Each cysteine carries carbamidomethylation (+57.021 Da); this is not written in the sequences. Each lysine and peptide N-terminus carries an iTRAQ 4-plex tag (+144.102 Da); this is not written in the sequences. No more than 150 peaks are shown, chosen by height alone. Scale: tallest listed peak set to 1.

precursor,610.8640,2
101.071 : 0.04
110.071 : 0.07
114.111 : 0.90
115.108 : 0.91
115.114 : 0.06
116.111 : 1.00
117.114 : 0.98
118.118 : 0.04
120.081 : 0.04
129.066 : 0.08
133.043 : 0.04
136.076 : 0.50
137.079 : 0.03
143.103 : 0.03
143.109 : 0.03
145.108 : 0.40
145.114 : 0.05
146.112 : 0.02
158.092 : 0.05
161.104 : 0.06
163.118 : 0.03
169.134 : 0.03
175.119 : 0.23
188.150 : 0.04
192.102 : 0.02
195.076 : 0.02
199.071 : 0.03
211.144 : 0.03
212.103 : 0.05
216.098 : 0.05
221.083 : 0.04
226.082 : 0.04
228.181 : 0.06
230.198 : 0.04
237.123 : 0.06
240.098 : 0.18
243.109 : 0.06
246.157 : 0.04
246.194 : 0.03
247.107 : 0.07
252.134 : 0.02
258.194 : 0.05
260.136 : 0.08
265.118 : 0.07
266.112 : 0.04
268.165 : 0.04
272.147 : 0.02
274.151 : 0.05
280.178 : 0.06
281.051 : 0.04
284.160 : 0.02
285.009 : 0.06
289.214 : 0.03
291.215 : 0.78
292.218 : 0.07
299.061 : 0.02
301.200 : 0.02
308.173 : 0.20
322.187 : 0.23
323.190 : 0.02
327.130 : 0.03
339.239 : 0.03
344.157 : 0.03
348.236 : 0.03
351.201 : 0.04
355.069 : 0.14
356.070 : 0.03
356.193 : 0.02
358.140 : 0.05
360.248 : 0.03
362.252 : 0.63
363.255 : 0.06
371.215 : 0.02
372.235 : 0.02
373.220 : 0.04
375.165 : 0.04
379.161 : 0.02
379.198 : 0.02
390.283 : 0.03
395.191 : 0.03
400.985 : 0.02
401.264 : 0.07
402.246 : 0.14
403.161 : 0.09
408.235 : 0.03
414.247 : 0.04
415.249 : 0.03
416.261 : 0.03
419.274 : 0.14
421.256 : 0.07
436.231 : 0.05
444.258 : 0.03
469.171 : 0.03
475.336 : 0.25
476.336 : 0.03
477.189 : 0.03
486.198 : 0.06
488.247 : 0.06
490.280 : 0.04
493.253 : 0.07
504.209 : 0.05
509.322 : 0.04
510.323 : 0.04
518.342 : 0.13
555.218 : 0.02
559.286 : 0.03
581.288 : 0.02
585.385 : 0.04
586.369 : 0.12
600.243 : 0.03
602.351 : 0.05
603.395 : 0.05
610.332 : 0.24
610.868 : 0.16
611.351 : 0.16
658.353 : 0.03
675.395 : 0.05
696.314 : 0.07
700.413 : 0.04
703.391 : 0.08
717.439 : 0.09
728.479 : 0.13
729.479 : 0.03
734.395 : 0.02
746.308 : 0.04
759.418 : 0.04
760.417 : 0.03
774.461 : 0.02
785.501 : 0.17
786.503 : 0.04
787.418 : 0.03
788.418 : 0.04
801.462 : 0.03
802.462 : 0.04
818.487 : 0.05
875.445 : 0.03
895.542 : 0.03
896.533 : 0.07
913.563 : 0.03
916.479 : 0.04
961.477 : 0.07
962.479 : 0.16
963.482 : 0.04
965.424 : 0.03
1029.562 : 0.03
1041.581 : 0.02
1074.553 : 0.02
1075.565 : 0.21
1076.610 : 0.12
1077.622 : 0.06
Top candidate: YQGPLVQK (prob. 0.99)
Mods: only the fixed ones
Backbone bonds with an ion: 6 of 7
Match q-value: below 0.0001
Species: Mus musculus
Order taken from the database: P4-L5
Matched peaks:
- imm Q, 101.071
- reporter, 114.111
- reporter, 115.108
- reporter, 115.114
- reporter, 116.111
- reporter, 117.114
- reporter 13C, 118.118
- imm Y, 136.076
- imm Y 13C, 137.079
- tag ion, 145.108
- tag ion 13C, 146.112
- int GPL, 268.165
- a1, 280.178
- y1, 291.215
- y1 13C, 292.218
- b1, 308.173
- y2-H2O, 401.264
- y2-NH3, 402.246
- a2, 408.235
- y2, 419.274
- b2, 436.231
- b3, 493.253
- y3, 518.342
- precursor-NH3 2+, 602.351
- precursor 2+, 610.868
- a5, 675.395
- b5, 703.391
- y5, 728.479
- y5 13C, 729.479
- a6, 774.461
- y6, 785.501
- y6 13C, 786.503
- b6, 802.462
- y7-NH3, 896.533
- y7, 913.563

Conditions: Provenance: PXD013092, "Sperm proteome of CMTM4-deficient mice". organism=Mus musculus. Sample conditions: material: sperm; itraq mix: Cmtm4 knockout and wild type. The protease here was trypsin. Instrument of acquisition: Q Exactive.